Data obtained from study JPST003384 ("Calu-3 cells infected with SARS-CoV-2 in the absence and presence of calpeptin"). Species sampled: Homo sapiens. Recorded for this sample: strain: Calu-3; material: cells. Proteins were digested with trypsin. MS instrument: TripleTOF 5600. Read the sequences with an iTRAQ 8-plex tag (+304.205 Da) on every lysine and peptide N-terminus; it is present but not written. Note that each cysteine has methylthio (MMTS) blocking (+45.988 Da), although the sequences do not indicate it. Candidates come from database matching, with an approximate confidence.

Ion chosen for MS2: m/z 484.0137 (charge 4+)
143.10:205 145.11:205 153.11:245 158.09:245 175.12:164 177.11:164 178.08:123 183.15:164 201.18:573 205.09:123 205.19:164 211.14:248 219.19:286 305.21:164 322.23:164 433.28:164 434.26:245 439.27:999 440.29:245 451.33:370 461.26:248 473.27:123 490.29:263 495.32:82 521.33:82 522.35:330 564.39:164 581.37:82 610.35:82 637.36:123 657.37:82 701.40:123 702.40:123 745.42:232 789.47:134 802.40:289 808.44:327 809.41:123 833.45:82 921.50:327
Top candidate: QGFGNLPICMAK
P(correct): 0.99
Elemental formula: C71[13C]14H141N21[15N]2O21S3 | Theoretical neutral mass: 1932.0245 Da | Matched intensity: 25% | Order not fixed by the main ion series: Q1-G2, G4-N5, P7-I8, C9-M10
Annotated peaks:
143.10 205 ?
145.11 205 ?
153.11 245 ?
158.09 245 ?
175.12 164 ?
177.11 164 ?
178.08 123 ?
183.15 164 ?
201.18 573 ?
205.09 123 ?
205.19 164 ?
211.14 248 ?
219.19 286 ?
305.21 164 ?
322.23 164 ?
433.28 164 ?
434.26 245 ?
439.27 999 ?
440.29 245 ?
451.33 370 y_1
461.26 248 ?
473.27 123 b_2-NH3
490.29 263 b_2
495.32 82 ?
521.33 82 ?
522.35 330 y_2
564.39 164 ?
581.37 82 ?
610.35 82 ?
637.36 123 b_3
657.37 82 ?
701.40 123 ?
702.40 123 ?
745.42 232 ?
789.47 134 ?
802.40 289 y_4
808.44 327 b_5
809.41 123 ?
833.45 82 ?
921.50 327 b_6